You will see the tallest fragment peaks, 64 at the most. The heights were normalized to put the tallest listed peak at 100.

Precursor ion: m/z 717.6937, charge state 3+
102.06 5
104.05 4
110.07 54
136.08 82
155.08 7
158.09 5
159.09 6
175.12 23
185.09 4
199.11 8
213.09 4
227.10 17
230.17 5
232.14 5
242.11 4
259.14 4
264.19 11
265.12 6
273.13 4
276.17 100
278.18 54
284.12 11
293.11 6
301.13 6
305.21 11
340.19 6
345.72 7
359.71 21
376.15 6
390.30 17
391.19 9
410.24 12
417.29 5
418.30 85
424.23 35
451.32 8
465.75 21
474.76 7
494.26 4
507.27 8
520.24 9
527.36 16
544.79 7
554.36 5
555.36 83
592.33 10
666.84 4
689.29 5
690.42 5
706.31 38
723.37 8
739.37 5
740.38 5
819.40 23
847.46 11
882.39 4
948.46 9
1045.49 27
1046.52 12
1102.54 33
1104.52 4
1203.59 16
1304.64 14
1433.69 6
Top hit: [TMTpro]-IHYETTGPEIWEDTR
Est. probability: 99%
Chemical formula: C90[13C]7H144N22[15N]2O31
Precursor mass error: -0.6 ppm
Share of listed intensity explained: 79%
Taxon: Arabidopsis thaliana
Precursor neutral mass: 2150.059 Da
Peak annotations: y1 175.12, y2 276.17, y3 391.19, y4 520.24, y5 706.31, y6 819.40, y8 1045.49, b1 418.30, b2 555.36, b2^2 278.18, b3^2 359.71, b4 847.46, b4^2 424.23, b5^2 474.76, b9^2 666.84, y1-NH3 158.09, y2-NH3 259.14, y5-NH3 689.29, b5-H2O^2 465.75, b7-H2O^2 544.79, a1 390.30, a2 527.36, a3 690.42, internal GP 155.08, internal PE-CO 199.11, internal PE 227.10, internal YE-CO 265.12, internal HY-CO 273.13, internal GPE 284.12, internal YE 293.11, internal HY 301.13, internal PEI 340.19, immonium E 102.06, immonium H 110.07, immonium Y 136.08, immonium W 159.09, intact tag 305.21

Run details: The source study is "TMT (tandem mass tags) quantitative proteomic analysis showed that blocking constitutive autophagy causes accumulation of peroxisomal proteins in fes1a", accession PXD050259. The sample was obtained from Arabidopsis thaliana. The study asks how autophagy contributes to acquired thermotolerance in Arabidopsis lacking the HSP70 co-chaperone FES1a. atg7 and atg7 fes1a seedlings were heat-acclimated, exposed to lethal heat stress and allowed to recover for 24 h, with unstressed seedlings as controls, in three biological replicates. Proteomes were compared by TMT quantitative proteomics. Recorded for this sample: material: seedlings; medium: MS solid medium. Digest: trypsin. Instrument: Q Exactive HF; fragmentation: HCD.